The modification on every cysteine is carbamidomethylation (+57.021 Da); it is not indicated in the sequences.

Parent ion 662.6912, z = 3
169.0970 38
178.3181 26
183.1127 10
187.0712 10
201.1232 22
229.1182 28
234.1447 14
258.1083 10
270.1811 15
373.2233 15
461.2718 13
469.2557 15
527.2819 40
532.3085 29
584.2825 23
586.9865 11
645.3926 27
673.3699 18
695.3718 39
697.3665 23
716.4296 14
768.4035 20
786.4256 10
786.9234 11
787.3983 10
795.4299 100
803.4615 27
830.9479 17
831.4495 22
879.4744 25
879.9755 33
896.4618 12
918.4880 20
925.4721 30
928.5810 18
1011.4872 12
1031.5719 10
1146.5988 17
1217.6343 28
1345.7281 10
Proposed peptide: IDPAPFKADLDSALANLSK (99%)
Modifications: none
Formula: C89H144N22O29
Calculated monoisotopic mass: 1985.0470 Da
Error: +2.4 ppm
Share of listed intensity explained: 63%
Backbone bonds with an ion: 14 of 18
Measured neutral mass: 1985.052 Da
Order taken from the database: I1-D2, P5-F6, N16-L17, S18-K19
Interpreted peaks:
169.0970 int PA
187.0712 int AD
201.1232 a2
229.1182 b2
234.1447 y2
373.2233 int PFK
461.2718 y4
532.3085 y5
645.3926 y6
673.3699 y13²⁺
716.4296 y7
786.9234 y15-NH3²⁺
795.4299 y15²⁺
803.4615 y8
830.9479 y16²⁺
831.4495 y16²⁺ iso1
879.4744 y17²⁺
879.9755 y17²⁺ iso1
918.4880 y9
1031.5719 y10
1146.5988 y11
1217.6343 y12
1345.7281 y13

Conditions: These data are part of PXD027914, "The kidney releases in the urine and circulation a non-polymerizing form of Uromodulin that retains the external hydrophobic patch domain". Recorded for this sample: organism: Homo sapiens; method: Orbitrap Fusion Lumos, trypsin digest, EThcD. For digestion, trypsin was used. Precursors were fragmented using HCD.